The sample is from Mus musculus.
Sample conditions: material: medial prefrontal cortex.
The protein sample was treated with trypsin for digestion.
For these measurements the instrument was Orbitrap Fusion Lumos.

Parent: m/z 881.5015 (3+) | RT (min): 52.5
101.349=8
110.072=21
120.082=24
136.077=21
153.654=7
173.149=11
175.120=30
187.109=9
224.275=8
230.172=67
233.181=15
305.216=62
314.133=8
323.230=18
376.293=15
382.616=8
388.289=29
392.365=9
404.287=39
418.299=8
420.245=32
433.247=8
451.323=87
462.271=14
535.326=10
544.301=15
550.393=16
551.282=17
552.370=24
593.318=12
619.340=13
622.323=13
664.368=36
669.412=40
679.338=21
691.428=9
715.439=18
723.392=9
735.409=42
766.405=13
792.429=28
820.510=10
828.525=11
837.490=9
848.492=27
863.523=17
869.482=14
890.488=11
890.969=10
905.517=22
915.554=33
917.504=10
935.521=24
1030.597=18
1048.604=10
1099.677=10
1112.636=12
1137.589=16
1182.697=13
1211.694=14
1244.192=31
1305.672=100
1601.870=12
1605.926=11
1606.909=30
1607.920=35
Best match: (+304.21)-DMAGLLK(+304.21)PAAC(+57.02)TMLVSSLR [confident]
Mods: a TMTpro tag on the N-terminus, a TMTpro tag on K7 and carbamidomethylation on C11
Theoretical neutral mass: 2641.4615 Da
Mass error: +8.0 ppm
Explained intensity: 29%
Backbone bonds with an ion: 10 of 18
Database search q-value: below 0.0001
Annotation: 175.120 y(1), 462.271 y(4), 1137.589 y(10), 1305.672 y(12), 869.482 y(13)^2+, 420.245 b(1), 551.282 b(2), 622.323 b(3), 679.338 b(4), 792.429 b(5), 905.517 b(6), 669.412 b(7)^2+, 305.216 intact tag
Likely co-fragmented peptide: (+304.21)-VMEALSLYTK(+304.21) (2+), giving 451.323 y(1), 535.326 b(2), 552.370 y(2), 664.368 b(3), 715.439 y(3), 735.409 b(4), 828.525 y(4), 848.492 b(5), 915.554 y(5), 935.521 b(6), 1048.604 b(7), 1099.677 y(7)